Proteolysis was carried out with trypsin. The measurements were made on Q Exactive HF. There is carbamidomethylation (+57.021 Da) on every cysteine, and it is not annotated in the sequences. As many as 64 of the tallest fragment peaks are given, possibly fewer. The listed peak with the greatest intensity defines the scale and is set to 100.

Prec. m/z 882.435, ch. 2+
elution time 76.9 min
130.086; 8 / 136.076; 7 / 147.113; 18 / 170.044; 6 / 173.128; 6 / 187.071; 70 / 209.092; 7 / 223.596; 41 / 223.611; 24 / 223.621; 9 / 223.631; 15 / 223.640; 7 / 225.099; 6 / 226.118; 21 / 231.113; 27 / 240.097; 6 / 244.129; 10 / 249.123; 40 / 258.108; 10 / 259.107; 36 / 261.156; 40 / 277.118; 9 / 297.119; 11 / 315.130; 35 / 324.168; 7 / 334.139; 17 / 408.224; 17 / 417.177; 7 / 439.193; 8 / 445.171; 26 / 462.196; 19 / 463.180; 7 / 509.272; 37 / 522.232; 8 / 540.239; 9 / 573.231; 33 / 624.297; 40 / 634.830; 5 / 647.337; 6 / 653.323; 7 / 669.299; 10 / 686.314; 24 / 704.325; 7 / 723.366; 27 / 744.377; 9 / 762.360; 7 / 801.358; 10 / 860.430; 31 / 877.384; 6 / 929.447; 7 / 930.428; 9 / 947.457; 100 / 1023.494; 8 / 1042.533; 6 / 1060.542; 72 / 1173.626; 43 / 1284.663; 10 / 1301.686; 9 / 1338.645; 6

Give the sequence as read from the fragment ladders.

With m/z 882.435 and charge 2+, the precursor has a neutral mass of 1762.855 Da.

The y ions, taken from the C-terminus, build up from water plus a proton (19.018):
y1 147.113: +128.095 = K
y2 261.156: +114.043 = N
y3 408.224: +147.068 = F
y4 509.272: +101.048 = T
y5 624.297: +115.025 = D
y6 723.366: +99.069 = V
y7 860.430: +137.064 = H
y8 947.457: +87.027 = S
y9 1060.542: +113.085 = L/I
y10 1173.626: +113.084 = L/I
y11 1301.686: +128.060 = Q
Between the last y ion and the whole peptide (MH+): 462.18 = unidentified residues

b ladder (N-terminus first), start = proton (1.007):
b2 277.118: +276.111 = a mass that would fit E + F
b3 334.139: +57.021 = G
b4 463.180: +129.041 = E
b6 704.325: +241.145 = a mass that would fit L/I + Q

Sequence with mass gaps: <gap 276.111>GEQLLSHVDTFNK. Any L could be I.

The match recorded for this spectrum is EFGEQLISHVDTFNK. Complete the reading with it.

The gap of 276.111 is EF, calculated 276.111.
Its calculated mass is 1762.853 Da, and the precursor gives 1762.855.

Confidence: very high
Annotated peaks: y1-NH3 130.086 | y1 147.113 | internal-GE 187.071 | internal-SH 225.099 | internal-EQ-H2O 240.097 | y2-NH3 244.129 | a2 249.123 | internal-EQ 258.108 | b2-H2O 259.107 | y2 261.156 | b2 277.118 | internal-GEQ-H2O 297.119 | internal-GEQ 315.130 | internal-SHV 324.168 | b3 334.139 | y3 408.224 | internal-SHVD 439.193 | b4-H2O 445.171 | internal-FGEQ 462.196 | b4 463.180 | y4 509.272 | b5-H2O 573.231 | y5 624.297 | b6-H2O 686.314 | b6 704.325 | y6 723.366 | y13 2+ 744.377 | y7 860.430 | y8-H2O 929.447 | y8-NH3 930.428 | y8 947.457 | b9-H2O 1023.494 | y9-H2O 1042.533 | y9 1060.542 | y10 1173.626 | y11-NH3 1284.663 | y11 1301.686